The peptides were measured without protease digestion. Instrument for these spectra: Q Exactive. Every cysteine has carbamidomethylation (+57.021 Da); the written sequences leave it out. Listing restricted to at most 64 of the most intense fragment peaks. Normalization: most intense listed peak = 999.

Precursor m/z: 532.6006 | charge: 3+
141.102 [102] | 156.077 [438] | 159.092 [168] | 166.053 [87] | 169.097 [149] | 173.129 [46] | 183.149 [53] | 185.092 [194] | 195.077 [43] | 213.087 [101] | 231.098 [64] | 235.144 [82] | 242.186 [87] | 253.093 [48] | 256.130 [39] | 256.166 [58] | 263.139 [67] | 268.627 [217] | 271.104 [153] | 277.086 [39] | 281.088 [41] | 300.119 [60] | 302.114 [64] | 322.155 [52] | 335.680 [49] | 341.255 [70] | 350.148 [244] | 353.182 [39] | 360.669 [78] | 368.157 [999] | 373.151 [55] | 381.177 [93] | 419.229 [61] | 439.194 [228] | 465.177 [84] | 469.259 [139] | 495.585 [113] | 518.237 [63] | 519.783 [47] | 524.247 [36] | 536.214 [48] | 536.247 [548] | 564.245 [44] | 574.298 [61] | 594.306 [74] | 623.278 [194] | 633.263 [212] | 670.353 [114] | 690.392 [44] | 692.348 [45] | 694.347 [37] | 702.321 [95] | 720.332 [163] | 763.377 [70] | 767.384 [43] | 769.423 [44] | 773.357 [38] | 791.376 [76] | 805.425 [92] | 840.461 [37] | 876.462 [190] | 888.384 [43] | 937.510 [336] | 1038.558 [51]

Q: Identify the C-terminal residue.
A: Histidine, H.

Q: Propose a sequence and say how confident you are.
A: IKVYWDAPSPAPDH, 99%

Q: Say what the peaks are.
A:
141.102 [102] int AP-28 | 156.077 [438] y1 | 159.092 [168] W immonium | 166.053 [87] n/a | 169.097 [149] int AP | 173.129 [46] n/a | 183.149 [53] n/a | 185.092 [194] int PS | 195.077 [43] n/a | 213.087 [101] int PD | 231.098 [64] n/a | 235.144 [82] int VY-28 | 242.186 [87] b2 | 253.093 [48] y2-18 | 256.130 [39] int APS | 256.166 [58] n/a | 263.139 [67] int VY | 268.627 [217] y5^2 | 271.104 [153] y2 | 277.086 [39] n/a | 281.088 [41] n/a | 300.119 [60] n/a | 302.114 [64] int WD | 322.155 [52] n/a | 335.680 [49] n/a | 341.255 [70] b3 | 350.148 [244] y3-18 | 353.182 [39] int APSP | 360.669 [78] y7^2 | 368.157 [999] y3 | 373.151 [55] int WDA | 381.177 [93] int PAPD | 419.229 [61] n/a | 439.194 [228] y4 | 465.177 [84] int YWD | 469.259 [139] n/a | 495.585 [113] n/a | 518.237 [63] y5-18 | 519.783 [47] n/a | 524.247 [36] n/a | 536.214 [48] int YWDA | 536.247 [548] y5 | 564.245 [44] int VYWD | 574.298 [61] n/a | 594.306 [74] n/a | 623.278 [194] y6 | 633.263 [212] n/a | 670.353 [114] n/a | 690.392 [44] b5 | 692.348 [45] n/a | 694.347 [37] n/a | 702.321 [95] y7-18 | 720.332 [163] y7 | 763.377 [70] n/a | 767.384 [43] n/a | 769.423 [44] n/a | 773.357 [38] y8-18 | 791.376 [76] y8 | 805.425 [92] b6 | 840.461 [37] n/a | 876.462 [190] b7 | 888.384 [43] y9-18 | 937.510 [336] n/a | 1038.558 [51] n/a